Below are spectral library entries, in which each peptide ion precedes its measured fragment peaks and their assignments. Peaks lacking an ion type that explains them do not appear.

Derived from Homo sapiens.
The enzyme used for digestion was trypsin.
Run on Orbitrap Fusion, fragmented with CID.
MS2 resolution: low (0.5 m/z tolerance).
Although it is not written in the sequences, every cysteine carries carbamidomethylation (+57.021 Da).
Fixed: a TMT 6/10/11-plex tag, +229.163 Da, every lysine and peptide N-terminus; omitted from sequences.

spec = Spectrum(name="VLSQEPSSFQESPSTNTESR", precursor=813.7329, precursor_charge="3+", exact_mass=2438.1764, mass_to_charge=[492.2,606.3,657.4,667.1,707.2,731.5,775.0,786.3,787.5,794.1,827.4,891.2,892.4,908.3,970.3,978.2,979.4,1057.2,1107.2,1108.1,1204.3,1205.5,1235.2,1461.7,1548.8], rel=[0.097,0.084,0.119,0.098,0.083,1.000,0.476,0.806,0.232,0.116,0.173,0.935,0.246,0.108,0.104,0.646,0.204,0.136,0.227,0.100,0.208,0.100,0.112,0.083,0.116], assignment=["y4","y5","b4","b10^2","y6","b11^2","b12^2","b5","b5 iso1","y7","y15^2","y8","y8 iso1","b15-H2O^2","b7","y9","y9 iso1","b8","y10","y10 iso1","b9","b9 iso1","y11","b11","b12"])
Certainty: 99%